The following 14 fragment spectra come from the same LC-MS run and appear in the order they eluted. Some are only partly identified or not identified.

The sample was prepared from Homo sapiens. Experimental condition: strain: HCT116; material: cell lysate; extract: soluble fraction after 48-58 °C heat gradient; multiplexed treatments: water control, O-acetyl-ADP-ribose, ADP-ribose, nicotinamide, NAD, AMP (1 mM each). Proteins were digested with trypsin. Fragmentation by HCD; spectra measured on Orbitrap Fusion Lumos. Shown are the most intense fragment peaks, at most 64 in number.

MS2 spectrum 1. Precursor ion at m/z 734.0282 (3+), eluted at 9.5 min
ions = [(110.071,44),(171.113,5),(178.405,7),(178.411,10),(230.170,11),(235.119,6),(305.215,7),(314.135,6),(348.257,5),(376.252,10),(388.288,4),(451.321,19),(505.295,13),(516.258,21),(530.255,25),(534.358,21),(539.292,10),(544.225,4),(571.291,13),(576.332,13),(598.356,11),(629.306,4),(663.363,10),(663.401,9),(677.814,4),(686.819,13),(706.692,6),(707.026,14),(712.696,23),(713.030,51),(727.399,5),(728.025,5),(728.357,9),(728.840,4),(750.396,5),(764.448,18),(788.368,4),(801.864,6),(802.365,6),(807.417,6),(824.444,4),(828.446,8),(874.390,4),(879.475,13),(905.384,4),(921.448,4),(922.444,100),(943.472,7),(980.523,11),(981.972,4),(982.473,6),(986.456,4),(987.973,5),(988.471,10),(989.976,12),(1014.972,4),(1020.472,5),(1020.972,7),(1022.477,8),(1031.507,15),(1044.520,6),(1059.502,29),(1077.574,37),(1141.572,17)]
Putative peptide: (tmtpro)-AEASSGDHPTDTEM(ox)K(tmtpro)
Conf.: 99%
Share of listed intensity explained: 79%
Cleavages seen: 14 of 14
Source protein: Peptidyl-prolyl cis-trans isomerase FKBP4 (FKBP4, Q02790)
Assigned peaks:
- 451.321: y1 +K(tmtpro)
- 598.356: y2 +M(ox)
- 727.399: y3 +E
- 828.446: y4 +T
- 943.472: y5 +D
- 1044.520: y6 +T
- 1141.572: y7 +P
- 571.291: y7^2
- 376.252: b1 +(tmtpro)-A
- 505.295: b2 +E
- 576.332: b3 +A
- 663.363: b4 +S
- 750.396: b5 +S
- 807.417: b6 +G
- 922.444: b7 +D
- 1059.502: b8 +H
- 530.255: b8^2
- 629.306: b10^2 +PT
- 686.819: b11^2 +D
- 801.864: b13^2 +TE
- 534.358: y2-CH4SO
- 663.401: y3-CH4SO
- 764.448: y4-CH4SO
- 879.475: y5-CH4SO
- 980.523: y6-CH4SO
- 1077.574: y7-CH4SO
- 539.292: y7-CH4SO^2
- 677.814: b11-H2O^2
- 348.257: a1
- 1031.507: a8
- 712.696: p-CH4SO^3
- 728.025: p-H2O^3
- 728.357: p-NH3^3
- 235.119: internal HP
- 314.135: internal PTD
- 544.225: internal PTDTE
- 110.071: imm H
- 305.215: intact tag
- 713.030: p-CH4SO^3 iso1
- 802.365: b13^2 iso1

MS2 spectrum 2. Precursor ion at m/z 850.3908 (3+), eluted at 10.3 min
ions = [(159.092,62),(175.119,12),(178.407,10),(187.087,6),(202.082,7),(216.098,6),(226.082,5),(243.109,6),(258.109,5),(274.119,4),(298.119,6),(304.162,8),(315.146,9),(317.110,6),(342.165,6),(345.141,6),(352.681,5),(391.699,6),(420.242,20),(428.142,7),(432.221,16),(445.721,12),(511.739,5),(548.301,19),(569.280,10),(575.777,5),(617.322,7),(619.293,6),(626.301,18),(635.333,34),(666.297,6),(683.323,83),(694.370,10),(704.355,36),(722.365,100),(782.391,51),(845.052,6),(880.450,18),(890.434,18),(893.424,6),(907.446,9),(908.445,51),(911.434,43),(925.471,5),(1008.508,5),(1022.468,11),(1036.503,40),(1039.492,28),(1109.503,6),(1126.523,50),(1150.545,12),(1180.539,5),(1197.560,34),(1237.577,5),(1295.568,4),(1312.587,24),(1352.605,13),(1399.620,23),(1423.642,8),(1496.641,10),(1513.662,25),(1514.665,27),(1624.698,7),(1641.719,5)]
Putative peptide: (tmtpro)-DQSSWQNSDASQEVGGHQER
Conf.: 99%
Share of listed intensity explained: 93%
Cleavages seen: 19 of 19
Source protein: 182 kDa tankyrase-1-binding protein (TNKS1BP1, Q9C0C2)
Assigned peaks:
- 175.119: y1 +R
- 304.162: y2 +E
- 432.221: y3 +Q
- 569.280: y4 +H
- 626.301: y5 +G
- 683.323: y6 +G
- 342.165: y6^2
- 782.391: y7 +V
- 391.699: y7^2
- 911.434: y8 +E
- 1039.492: y9 +Q
- 1126.523: y10 +S
- 1197.560: y11 +A
- 1312.587: y12 +D
- 1399.620: y13 +S
- 1513.662: y14 +N
- 1641.719: y15 +Q
- 420.242: b1 +(tmtpro)-D
- 548.301: b2 +Q
- 635.333: b3 +S
- 722.365: b4 +S
- 908.445: b5 +W
- 1036.503: b6 +Q
- 1150.545: b7 +N
- 1237.577: b8 +S
- 1352.605: b9 +D
- 1423.642: b10 +A
- 666.297: y6-NH3
- 893.424: y8-H2O
- 1022.468: y9-NH3
- 511.739: y9-NH3^2
- 1109.503: y10-NH3
- 1180.539: y11-NH3
- 1295.568: y12-NH3
- 1496.641: y14-NH3
- 1624.698: y15-NH3
- 617.322: b3-H2O
- 704.355: b4-H2O
- 890.434: b5-H2O
- 694.370: a4
- 880.450: a5
- 1008.508: a6
- 202.082: internal NS
- 216.098: internal QS
- 243.109: internal QN
- 258.109: internal QE
- 274.119: internal SW
- 315.146: internal WQ
- 317.110: internal NSD
- 345.141: internal SQE
- 159.092: imm W
- 1514.665: y14 iso1

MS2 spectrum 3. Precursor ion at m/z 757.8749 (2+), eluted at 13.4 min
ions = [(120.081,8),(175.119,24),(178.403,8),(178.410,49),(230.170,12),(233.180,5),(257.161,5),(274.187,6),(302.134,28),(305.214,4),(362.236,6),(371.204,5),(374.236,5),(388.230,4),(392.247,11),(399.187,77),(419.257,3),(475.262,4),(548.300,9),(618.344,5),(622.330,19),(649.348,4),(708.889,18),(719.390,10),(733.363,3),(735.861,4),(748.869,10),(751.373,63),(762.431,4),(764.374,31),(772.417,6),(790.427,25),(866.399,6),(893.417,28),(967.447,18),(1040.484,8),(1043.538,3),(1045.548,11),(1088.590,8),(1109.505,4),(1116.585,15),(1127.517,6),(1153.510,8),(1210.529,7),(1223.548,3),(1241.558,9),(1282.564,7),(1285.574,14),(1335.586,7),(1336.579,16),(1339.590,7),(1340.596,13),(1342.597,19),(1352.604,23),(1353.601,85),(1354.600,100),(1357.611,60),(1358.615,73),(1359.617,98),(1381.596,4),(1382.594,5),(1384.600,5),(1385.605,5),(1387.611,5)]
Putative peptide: (tmtpro)-GGETDEFSNVR
Conf.: 99%
Share of listed intensity explained: 26%
Cleavages seen: 10 of 10
Source protein: Acyl-CoA-binding domain-containing protein 5 (ACBD5, Q5T8D3)
Assigned peaks:
- 175.119: y1 +R
- 274.187: y2 +V
- 388.230: y3 +N
- 475.262: y4 +S
- 622.330: y5 +F
- 751.373: y6 +E
- 866.399: y7 +D
- 967.447: y8 +T
- 1153.510: y10 +GE
- 362.236: b1 +(tmtpro)-G
- 419.257: b2 +G
- 548.300: b3 +E
- 649.348: b4 +T
- 764.374: b5 +D
- 893.417: b6 +E
- 1040.484: b7 +F
- 1127.517: b8 +S
- 1241.558: b9 +N
- 257.161: y2-NH3
- 371.204: y3-NH3
- 733.363: y6-H2O
- 1109.505: b8-H2O
- 1223.548: b9-H2O
- 748.869: p-H2O^2
- 120.081: imm F
- 305.214: intact tag

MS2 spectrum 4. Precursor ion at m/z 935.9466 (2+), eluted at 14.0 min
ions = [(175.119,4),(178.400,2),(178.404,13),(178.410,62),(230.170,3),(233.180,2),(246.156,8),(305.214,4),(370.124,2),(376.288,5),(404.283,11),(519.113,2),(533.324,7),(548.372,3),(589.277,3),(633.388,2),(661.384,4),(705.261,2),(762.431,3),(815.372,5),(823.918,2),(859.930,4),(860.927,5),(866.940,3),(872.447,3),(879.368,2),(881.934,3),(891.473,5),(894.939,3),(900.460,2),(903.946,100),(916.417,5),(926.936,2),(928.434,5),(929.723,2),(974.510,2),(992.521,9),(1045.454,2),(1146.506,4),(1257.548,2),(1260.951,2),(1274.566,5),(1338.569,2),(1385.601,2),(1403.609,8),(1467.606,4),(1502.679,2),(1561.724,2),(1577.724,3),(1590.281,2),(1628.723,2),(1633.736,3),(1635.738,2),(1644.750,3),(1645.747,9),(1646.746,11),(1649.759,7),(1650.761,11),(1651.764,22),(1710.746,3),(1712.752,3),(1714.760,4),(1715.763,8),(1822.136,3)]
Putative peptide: (tmtpro)-VEQTETPEM(ox)MEAR
Conf.: 50%
Competing matches: (tmtpro)-VEQTETPEMM(ox)EAR [50%]
Positional isomers that this scan does not fully resolve.
Source protein: DNA mismatch repair protein Msh6 (MSH6, P52701)
Assigned peaks, taking the likeliest candidate:
- 175.119: y1 +R
- 246.156: y2 +A
- 879.368: y7
- 1338.569: y11
- 1467.606: y12 +E
- 404.283: b1 +(tmtpro)-V
- 533.324: b2 +E
- 661.384: b3 +Q
- 762.431: b4 +T
- 891.473: b5 +E
- 992.521: b6 +T
- 589.277: y5-CH4SO
- 815.372: y7-CH4SO
- 916.417: y8-CH4SO
- 1045.454: y9-CH4SO
- 1146.506: y10-CH4SO
- 1274.566: y11-CH4SO
- 1403.609: y12-CH4SO
- 974.510: b6-H2O
- 376.288: a1
- 633.388: a3
- 903.946: p-CH4SO^2
- 926.936: p-H2O^2
- 305.214: intact tag

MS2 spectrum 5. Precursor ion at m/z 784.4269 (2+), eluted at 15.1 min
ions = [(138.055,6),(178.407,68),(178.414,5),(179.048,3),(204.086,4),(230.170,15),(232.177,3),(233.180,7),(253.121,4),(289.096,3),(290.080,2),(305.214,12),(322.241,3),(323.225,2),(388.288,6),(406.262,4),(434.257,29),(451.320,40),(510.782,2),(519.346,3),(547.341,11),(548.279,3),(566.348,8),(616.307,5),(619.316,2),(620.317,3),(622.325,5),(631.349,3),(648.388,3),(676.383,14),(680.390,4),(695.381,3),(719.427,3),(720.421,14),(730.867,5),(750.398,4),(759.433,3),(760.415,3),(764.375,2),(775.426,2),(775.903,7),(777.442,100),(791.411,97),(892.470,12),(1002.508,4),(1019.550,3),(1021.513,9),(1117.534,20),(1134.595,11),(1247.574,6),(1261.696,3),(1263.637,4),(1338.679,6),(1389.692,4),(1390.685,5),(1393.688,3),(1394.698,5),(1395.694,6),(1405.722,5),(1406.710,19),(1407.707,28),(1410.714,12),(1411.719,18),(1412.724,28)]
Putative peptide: (tmtpro)-EIEDPNDK(tmtpro)
Conf.: 99%
Share of listed intensity explained: 53%
Cleavages seen: 7 of 7
Source protein: Calmegin (CLGN, O14967)
Assigned peaks:
- 451.320: y1 +K(tmtpro)
- 566.348: y2 +D
- 680.390: y3 +N
- 777.442: y4 +P
- 892.470: y5 +D
- 1021.513: y6 +E
- 1134.595: y7 +I
- 434.257: b1 +(tmtpro)-E
- 547.341: b2 +I
- 676.383: b3 +E
- 791.411: b4 +D
- 1002.508: b6 +PN
- 1117.534: b7 +D
- 759.433: y4-H2O
- 760.415: y4-NH3
- 406.262: a1
- 519.346: a2
- 648.388: a3
- 775.426: p-H2O^2
- 305.214: intact tag

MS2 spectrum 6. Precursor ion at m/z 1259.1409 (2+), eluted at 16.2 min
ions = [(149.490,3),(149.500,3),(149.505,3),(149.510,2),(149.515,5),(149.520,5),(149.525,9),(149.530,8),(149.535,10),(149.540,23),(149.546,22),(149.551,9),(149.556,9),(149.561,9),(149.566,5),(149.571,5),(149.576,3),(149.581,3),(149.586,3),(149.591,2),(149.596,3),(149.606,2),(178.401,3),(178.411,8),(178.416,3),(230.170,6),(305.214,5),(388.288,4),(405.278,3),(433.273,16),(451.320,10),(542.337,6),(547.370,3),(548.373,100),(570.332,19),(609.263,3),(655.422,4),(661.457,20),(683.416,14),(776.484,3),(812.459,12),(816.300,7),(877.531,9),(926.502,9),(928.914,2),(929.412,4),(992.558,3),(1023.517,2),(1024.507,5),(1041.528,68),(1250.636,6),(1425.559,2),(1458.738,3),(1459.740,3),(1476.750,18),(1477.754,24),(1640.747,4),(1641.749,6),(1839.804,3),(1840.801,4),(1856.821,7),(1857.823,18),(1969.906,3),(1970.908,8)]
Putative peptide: (tmtpro)-QHLENDPGSNEDTDIPK(tmtpro)
Conf.: 99%
Share of listed intensity explained: 65%
Cleavages seen: 12 of 16
Source protein: Thioredoxin-like protein 1 (TXNL1, O43396)
Assigned peaks:
- 451.320: y1 +K(tmtpro)
- 548.373: y2 +P
- 661.457: y3 +I
- 776.484: y4 +D
- 877.531: y5 +T
- 992.558: y6 +D
- 1476.750: y11
- 433.273: b1 +(tmtpro)-Q
- 570.332: b2 +H
- 683.416: b3 +L
- 812.459: b4 +E
- 926.502: b5 +N
- 1041.528: b6 +D
- 1640.747: b12
- 1856.821: b14 +TD
- 928.914: b14^2
- 1969.906: b15 +I
- 1458.738: y11-H2O
- 1023.517: b6-H2O
- 1024.507: b6-NH3
- 1839.804: b14-NH3
- 405.278: a1
- 542.337: a2
- 655.422: a3
- 1250.636: p-NH3^2
- 305.214: intact tag
- 929.412: b14^2 iso1
- 1459.740: y11-H2O iso1
- 1477.754: y11 iso1
- 1641.749: b12 iso1
- 1840.801: b14-NH3 iso1

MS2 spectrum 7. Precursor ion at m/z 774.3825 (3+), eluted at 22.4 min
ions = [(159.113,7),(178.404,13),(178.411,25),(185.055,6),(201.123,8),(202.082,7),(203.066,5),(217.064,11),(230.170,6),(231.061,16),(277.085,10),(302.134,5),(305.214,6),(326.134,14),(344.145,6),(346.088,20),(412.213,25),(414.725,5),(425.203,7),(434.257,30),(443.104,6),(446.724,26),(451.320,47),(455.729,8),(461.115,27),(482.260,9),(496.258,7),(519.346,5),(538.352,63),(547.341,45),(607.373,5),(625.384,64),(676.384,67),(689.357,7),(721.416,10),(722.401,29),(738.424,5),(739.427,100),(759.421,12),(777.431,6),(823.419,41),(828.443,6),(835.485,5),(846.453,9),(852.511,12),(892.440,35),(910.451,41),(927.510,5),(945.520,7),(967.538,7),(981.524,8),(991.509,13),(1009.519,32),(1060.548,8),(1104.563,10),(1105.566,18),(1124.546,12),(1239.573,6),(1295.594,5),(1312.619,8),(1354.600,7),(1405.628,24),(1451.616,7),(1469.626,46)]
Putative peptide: (tmtpro)-EIEM(ox)SVDDDDINSSK(tmtpro)
Conf.: 99%
Share of listed intensity explained: 79%
Cleavages seen: 14 of 14
Source protein: Anillin (ANLN, Q9NQW6)
Assigned peaks:
- 451.320: y1 +K(tmtpro)
- 538.352: y2 +S
- 625.384: y3 +S
- 739.427: y4 +N
- 852.511: y5 +I
- 967.538: y6 +D
- 1312.619: y9 +DDD
- 434.257: b1 +(tmtpro)-E
- 547.341: b2 +I
- 676.384: b3 +E
- 823.419: b4 +M(ox)
- 910.451: b5 +S
- 1009.519: b6 +V
- 1124.546: b7 +D
- 1239.573: b8 +D
- 1354.600: b9 +D
- 1469.626: b10 +D
- 607.373: y3-H2O
- 721.416: y4-H2O
- 722.401: y4-NH3
- 835.485: y5-NH3
- 1295.594: y9-NH3
- 759.421: b4-CH4SO
- 846.453: b5-CH4SO
- 892.440: b5-H2O
- 945.520: b6-CH4SO
- 991.509: b6-H2O
- 1060.548: b7-CH4SO
- 1405.628: b10-CH4SO
- 1451.616: b10-H2O
- 519.346: a2
- 981.524: a6
- 202.082: internal NS
- 203.066: internal DD-CO
- 231.061: internal DD
- 277.085: internal EM(ox)
- 302.134: internal SVD
- 344.145: internal DDI
- 346.088: internal DDD
- 461.115: internal DDDD
- 305.214: intact tag

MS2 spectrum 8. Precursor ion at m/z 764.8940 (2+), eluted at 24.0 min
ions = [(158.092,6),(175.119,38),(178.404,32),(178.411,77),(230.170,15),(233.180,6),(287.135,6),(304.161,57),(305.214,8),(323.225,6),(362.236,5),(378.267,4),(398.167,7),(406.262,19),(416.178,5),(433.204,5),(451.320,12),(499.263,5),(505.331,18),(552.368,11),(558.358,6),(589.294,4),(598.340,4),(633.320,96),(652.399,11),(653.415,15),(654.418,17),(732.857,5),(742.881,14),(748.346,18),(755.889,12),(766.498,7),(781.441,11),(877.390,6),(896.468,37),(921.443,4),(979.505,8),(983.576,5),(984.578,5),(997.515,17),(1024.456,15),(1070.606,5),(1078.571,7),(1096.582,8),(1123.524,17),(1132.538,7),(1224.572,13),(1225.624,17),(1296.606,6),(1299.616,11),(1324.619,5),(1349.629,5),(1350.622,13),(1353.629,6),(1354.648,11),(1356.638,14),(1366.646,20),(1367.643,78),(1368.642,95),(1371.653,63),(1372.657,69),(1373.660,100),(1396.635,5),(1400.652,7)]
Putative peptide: (tmtpro)-TVFEDTVEER
Conf.: 99%
Share of listed intensity explained: 36%
Cleavages seen: 9 of 9
Source protein: Isoform 2 of Histone-binding protein RBBP7 (RBBP7, Q16576-2)
Assigned peaks:
- 175.119: y1 +R
- 304.161: y2 +E
- 433.204: y3 +E
- 633.320: y5 +TV
- 748.346: y6 +D
- 877.390: y7 +E
- 1024.456: y8 +F
- 1123.524: y9 +V
- 406.262: b1 +(tmtpro)-T
- 505.331: b2 +V
- 652.399: b3 +F
- 781.441: b4 +E
- 896.468: b5 +D
- 997.515: b6 +T
- 1096.582: b7 +V
- 1225.624: b8 +E
- 158.092: y1-NH3
- 287.135: y2-NH3
- 416.178: y3-NH3
- 979.505: b6-H2O
- 1078.571: b7-H2O
- 378.267: a1
- 755.889: p-H2O^2
- 305.214: intact tag

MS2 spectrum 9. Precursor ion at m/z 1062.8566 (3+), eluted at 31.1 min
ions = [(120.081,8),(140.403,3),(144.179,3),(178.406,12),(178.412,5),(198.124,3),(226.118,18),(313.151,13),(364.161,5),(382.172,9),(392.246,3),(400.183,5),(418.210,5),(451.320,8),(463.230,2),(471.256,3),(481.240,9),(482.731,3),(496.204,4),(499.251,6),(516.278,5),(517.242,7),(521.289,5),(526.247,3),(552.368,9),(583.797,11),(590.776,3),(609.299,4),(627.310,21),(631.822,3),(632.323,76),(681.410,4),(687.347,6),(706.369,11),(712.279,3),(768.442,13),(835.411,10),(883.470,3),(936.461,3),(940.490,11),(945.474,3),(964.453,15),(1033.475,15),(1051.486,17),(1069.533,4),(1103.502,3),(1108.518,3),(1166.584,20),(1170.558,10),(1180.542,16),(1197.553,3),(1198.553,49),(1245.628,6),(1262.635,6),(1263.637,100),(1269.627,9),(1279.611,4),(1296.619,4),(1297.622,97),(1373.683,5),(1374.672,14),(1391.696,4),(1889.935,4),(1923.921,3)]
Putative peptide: (tmtpro)-SEGQEESFVPQSSVQPPEGDSETK(tmtpro)
Conf.: 99%
Share of listed intensity explained: 86%
Cleavages seen: 18 of 23
Source protein: DDB1- and CUL4-associated factor 6 (DCAF6, Q58WW2)
Assigned peaks:
- 451.320: y1 +K(tmtpro)
- 552.368: y2 +T
- 681.410: y3 +E
- 768.442: y4 +S
- 883.470: y5 +D
- 940.490: y6 +G
- 1069.533: y7 +E
- 1166.584: y8 +P
- 583.797: y8^2
- 1263.637: y9 +P
- 632.323: y9^2
- 1391.696: y10 +Q
- 1889.935: y15
- 945.474: y15^2
- 392.246: b1 +(tmtpro)-S
- 521.289: b2 +E
- 706.369: b4 +GQ
- 835.411: b5 +E
- 964.453: b6 +E
- 1051.486: b7 +S
- 1198.553: b8 +F
- 1297.622: b9 +V
- 1923.921: b15
- 1245.628: y9-H2O
- 1373.683: y10-H2O
- 1374.672: y10-NH3
- 687.347: y10-H2O^2
- 936.461: y15-H2O^2
- 1296.619: y21-NH3^2
- 1033.475: b7-H2O
- 1180.542: b8-H2O
- 1279.611: b9-H2O
- 1170.558: a8
- 1269.627: a9
- 198.124: internal PQ-CO
- 226.118: internal PQ
- 313.151: internal PQS
- 400.183: internal PQSS
- 496.204: internal PPEGD
- 499.251: internal PQSSV
- 627.310: internal PQSSVQ
- 120.081: imm F

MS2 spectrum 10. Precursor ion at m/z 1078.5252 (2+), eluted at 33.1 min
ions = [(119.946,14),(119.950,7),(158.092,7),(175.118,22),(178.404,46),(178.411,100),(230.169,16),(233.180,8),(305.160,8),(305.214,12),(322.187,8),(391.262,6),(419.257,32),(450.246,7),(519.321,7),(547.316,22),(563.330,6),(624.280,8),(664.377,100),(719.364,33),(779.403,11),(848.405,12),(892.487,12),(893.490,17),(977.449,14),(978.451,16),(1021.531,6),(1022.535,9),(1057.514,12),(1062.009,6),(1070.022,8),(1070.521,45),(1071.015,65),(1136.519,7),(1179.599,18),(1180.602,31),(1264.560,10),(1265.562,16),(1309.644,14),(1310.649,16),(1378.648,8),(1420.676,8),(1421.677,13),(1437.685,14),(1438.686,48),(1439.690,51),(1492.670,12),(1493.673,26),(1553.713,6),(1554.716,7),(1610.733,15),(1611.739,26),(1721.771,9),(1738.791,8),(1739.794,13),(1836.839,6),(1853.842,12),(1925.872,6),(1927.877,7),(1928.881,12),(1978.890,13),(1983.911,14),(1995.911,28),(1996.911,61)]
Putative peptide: (tmtpro)-NQGDEEGTEIDTLQFR
Conf.: 99%
Share of listed intensity explained: 32%
Cleavages seen: 13 of 15
Source protein: DNA-directed RNA polymerases I and III subunit RPAC1 (POLR1C, O15160)
Assigned peaks:
- 175.118: y1 +R
- 322.187: y2 +F
- 450.246: y3 +Q
- 563.330: y4 +L
- 664.377: y5 +T
- 779.403: y6 +D
- 892.487: y7 +I
- 1021.531: y8 +E
- 1179.599: y10 +GT
- 1437.685: y12 +EE
- 419.257: b1 +(tmtpro)-N
- 547.316: b2 +Q
- 719.364: b4 +GD
- 848.405: b5 +E
- 977.449: b6 +E
- 1264.560: b9 +GTE
- 1492.670: b11 +ID
- 158.092: y1-NH3
- 305.160: y2-NH3
- 391.262: a1
- 519.321: a2
- 305.214: intact tag
- 978.451: b6 iso1

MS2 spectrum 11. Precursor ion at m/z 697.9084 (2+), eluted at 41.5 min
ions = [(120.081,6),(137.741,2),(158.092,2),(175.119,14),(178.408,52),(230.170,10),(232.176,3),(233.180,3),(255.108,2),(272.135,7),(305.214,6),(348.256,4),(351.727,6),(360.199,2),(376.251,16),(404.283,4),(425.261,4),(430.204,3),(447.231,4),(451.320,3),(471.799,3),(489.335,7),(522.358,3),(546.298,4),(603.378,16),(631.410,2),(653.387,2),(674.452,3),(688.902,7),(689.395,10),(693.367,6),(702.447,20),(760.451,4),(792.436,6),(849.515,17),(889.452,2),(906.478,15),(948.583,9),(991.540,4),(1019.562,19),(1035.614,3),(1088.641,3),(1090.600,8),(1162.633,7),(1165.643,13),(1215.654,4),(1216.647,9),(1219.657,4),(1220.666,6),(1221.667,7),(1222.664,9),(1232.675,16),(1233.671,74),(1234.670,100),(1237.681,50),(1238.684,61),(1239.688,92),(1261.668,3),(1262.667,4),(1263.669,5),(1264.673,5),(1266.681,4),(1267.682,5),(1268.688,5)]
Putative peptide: (tmtpro)-AINVFVSANR
Conf.: 99%
Share of listed intensity explained: 26%
Cleavages seen: 8 of 9
Source protein: Programmed cell death protein 10 (PDCD10, Q9BUL8)
Assigned peaks:
- 175.119: y1 +R
- 360.199: y3 +AN
- 447.231: y4 +S
- 546.298: y5 +V
- 693.367: y6 +F
- 792.436: y7 +V
- 906.478: y8 +N
- 1019.562: y9 +I
- 376.251: b1 +(tmtpro)-A
- 489.335: b2 +I
- 603.378: b3 +N
- 702.447: b4 +V
- 849.515: b5 +F
- 948.583: b6 +V
- 1035.614: b7 +S
- 158.092: y1-NH3
- 272.135: y2-NH3
- 430.204: y4-NH3
- 889.452: y8-NH3
- 1088.641: b8-H2O
- 348.256: a1
- 674.452: a4
- 688.902: p-H2O^2
- 689.395: p-NH3^2
- 120.081: imm F
- 305.214: intact tag

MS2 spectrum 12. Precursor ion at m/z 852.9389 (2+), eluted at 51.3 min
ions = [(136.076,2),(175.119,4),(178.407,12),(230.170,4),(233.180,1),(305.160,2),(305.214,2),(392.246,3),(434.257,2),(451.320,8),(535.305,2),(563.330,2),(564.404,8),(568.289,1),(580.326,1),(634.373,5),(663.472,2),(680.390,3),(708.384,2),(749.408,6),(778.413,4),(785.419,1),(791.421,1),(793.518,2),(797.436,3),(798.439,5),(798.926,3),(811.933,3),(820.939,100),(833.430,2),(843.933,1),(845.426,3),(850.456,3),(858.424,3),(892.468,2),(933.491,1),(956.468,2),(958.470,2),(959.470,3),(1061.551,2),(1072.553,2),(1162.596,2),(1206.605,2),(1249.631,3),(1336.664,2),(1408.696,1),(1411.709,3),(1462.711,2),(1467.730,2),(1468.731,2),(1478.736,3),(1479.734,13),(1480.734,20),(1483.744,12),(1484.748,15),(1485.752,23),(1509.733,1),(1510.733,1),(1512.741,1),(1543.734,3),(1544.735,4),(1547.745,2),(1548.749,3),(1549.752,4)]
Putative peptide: (tmtpro)-SSTQM(ox)TWGALFR
Conf.: 90%
Share of listed intensity explained: 43%
Cleavages seen: 7 of 11
Source protein: Exportin-5 (XPO5, Q9HAV4)
Assigned peaks:
- 175.119: y1 +R
- 563.330: y5
- 749.408: y6 +W
- 850.456: y7 +T
- 392.246: b1 +(tmtpro)-S
- 580.326: b3 +ST
- 708.384: b4 +Q
- 956.468: b6 +M(ox)T
- 305.160: y2-NH3
- 833.430: y7-NH3
- 933.491: y8-CH4SO
- 1061.551: y9-CH4SO
- 1162.596: y10-CH4SO
- 1249.631: y11-CH4SO
- 791.421: b5-CH4SO
- 892.468: b6-CH4SO
- 1206.605: b9-CH4SO
- 1512.741: b11-H2O
- 680.390: a4
- 820.939: p-CH4SO^2
- 843.933: p-H2O^2
- 305.214: intact tag

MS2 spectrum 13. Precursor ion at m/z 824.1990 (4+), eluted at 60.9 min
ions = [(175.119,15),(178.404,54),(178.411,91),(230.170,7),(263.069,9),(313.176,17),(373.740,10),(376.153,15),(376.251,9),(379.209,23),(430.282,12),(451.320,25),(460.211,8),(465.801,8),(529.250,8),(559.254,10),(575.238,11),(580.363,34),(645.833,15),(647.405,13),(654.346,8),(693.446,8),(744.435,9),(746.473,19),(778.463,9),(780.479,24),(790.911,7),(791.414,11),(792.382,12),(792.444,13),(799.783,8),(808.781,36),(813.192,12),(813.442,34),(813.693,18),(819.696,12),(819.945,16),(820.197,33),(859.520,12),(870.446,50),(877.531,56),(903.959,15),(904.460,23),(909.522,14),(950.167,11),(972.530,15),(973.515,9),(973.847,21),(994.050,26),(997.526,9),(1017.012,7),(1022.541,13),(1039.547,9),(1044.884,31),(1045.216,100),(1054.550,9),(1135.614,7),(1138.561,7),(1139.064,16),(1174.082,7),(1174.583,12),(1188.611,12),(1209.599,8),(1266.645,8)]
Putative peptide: (tmtpro)-AASIVLAAGWSRPETATPPSRPPPAEGFR
Conf.: 90%
Share of listed intensity explained: 37%
Cleavages seen: 9 of 28
Source protein: Acyl-coenzyme A diphosphatase NUDT19 (NUDT19, A8MXV4)
Assigned peaks:
- 175.119: y1 +R
- 379.209: y3 +GF
- 870.446: y8
- 654.346: y12^2
- 790.911: y15^2 +TAT
- 903.959: y17^2 +PE
- 973.515: y28^3
- 376.251: b1 +(tmtpro)-A
- 647.405: b4 +ASI
- 746.473: b5 +V
- 744.435: b12^2
- 994.050: b17^2
- 808.781: b21^3
- 972.530: b26^3
- 645.833: y12-NH3^2
- 1017.012: y19-NH3^2
- 1138.561: y21-NH3^2
- 1174.082: y22-NH3^2
- 1209.599: y23-NH3^2
- 819.696: p-H2O^4
- 819.945: p-NH3^4
- 791.414: y15^2 iso1
- 820.197: p-NH3^4 iso1
- 904.460: y17^2 iso1
- 973.847: y28^3 iso1
- 1139.064: y21-NH3^2 iso1
- 1174.583: y22-NH3^2 iso1

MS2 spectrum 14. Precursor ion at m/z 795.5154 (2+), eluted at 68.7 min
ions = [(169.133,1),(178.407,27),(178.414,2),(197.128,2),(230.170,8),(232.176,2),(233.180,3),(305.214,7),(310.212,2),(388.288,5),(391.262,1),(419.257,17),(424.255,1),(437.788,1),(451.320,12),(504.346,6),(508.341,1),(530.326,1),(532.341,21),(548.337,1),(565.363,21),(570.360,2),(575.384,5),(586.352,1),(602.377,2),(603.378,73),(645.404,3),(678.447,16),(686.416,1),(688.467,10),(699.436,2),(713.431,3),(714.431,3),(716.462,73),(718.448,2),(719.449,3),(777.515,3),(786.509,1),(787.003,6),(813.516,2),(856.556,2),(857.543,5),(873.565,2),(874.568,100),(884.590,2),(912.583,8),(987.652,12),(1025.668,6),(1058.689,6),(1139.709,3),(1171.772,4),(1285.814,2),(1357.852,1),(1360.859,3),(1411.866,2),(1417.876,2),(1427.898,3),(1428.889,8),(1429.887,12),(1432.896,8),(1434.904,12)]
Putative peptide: (tmtpro)-NLAIPVINK(tmtpro)
Conf.: 99%
Share of listed intensity explained: 78%
Cleavages seen: 8 of 8
Source protein: Rap1 GTPase-GDP dissociation stimulator 1 (RAP1GDS1, P52306)
Assigned peaks:
- 451.320: y1 +K(tmtpro)
- 565.363: y2 +N
- 678.447: y3 +I
- 777.515: y4 +V
- 874.568: y5 +P
- 437.788: y5^2
- 987.652: y6 +I
- 1058.689: y7 +A
- 1171.772: y8 +L
- 419.257: b1 +(tmtpro)-N
- 532.341: b2 +L
- 603.378: b3 +A
- 716.462: b4 +I
- 813.516: b5 +P
- 912.583: b6 +V
- 1025.668: b7 +I
- 1139.709: b8 +N
- 548.337: y2-NH3
- 857.543: y5-NH3
- 586.352: b3-NH3
- 699.436: b4-NH3
- 391.262: a1
- 504.346: a2
- 575.384: a3
- 688.467: a4
- 884.590: a6
- 786.509: p-H2O^2
- 787.003: p-NH3^2
- 169.133: internal PV-CO
- 197.128: internal PV
- 310.212: internal IPV
- 424.255: internal PVIN
- 305.214: intact tag